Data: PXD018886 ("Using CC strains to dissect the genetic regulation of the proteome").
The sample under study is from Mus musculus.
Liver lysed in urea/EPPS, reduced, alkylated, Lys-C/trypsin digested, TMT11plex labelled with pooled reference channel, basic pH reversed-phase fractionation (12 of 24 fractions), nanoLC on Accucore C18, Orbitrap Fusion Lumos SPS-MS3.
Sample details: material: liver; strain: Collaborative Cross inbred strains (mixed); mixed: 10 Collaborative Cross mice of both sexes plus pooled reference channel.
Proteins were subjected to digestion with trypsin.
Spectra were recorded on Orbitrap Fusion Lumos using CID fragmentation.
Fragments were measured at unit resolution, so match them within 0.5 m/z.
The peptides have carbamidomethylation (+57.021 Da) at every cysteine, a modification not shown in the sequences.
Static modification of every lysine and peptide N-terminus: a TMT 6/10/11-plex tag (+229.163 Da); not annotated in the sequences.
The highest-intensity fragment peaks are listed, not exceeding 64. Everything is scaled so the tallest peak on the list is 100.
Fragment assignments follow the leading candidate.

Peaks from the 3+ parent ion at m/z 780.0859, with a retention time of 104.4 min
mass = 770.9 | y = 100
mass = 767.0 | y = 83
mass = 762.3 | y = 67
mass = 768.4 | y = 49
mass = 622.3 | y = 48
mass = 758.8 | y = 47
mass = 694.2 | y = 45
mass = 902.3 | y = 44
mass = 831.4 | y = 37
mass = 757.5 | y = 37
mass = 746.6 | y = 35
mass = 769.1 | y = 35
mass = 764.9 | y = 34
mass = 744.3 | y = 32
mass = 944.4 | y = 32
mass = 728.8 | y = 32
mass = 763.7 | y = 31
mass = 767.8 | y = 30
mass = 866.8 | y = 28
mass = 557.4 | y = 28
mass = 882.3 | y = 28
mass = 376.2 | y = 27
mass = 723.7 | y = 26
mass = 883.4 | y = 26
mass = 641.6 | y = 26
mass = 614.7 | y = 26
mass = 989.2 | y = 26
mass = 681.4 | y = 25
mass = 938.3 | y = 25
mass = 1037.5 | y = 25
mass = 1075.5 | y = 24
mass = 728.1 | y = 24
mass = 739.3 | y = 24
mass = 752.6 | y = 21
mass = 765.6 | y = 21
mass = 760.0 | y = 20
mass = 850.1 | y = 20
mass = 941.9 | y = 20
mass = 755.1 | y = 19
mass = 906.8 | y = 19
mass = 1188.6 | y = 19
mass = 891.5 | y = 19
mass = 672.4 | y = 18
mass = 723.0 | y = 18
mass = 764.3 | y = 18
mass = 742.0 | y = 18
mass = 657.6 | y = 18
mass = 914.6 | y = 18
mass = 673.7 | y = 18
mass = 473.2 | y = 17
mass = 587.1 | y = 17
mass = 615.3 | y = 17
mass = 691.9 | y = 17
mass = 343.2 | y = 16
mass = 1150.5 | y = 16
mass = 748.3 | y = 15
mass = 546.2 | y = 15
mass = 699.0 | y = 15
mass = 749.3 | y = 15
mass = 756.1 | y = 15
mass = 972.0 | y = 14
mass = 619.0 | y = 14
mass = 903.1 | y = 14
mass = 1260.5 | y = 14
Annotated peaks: [(343.2, "y3 +PAR"), (557.4, "y5 +TI"), (694.2, "y6 +H"), (1037.5, "y9 +DEV"), (1150.5, "y10 +L"), (831.4, "b5"), (944.4, "b6 +L"), (1075.5, "b7 +M"), (1188.6, "b8 +I"), (891.5, "b13++"), (941.9, "b14++ +T")]
Proposed peptide: TQEWGLMILDEVHTIPAR [99%]
Mods: only the fixed ones
Molecular formula: C102[13C]4H169N26[15N]O30S
Calculated mass: 2337.2354 Da
Precursor error: +0.2 ppm
Intensity explained: 16%
Bonds covered: 9 of 17
Source protein: General transcription and DNA repair factor IIH helicase/translocase subunit XPB (Ercc3, P49135)
Location: 433-450
Residues the ladder does not order: T1-G5, D10-V12, P16-R18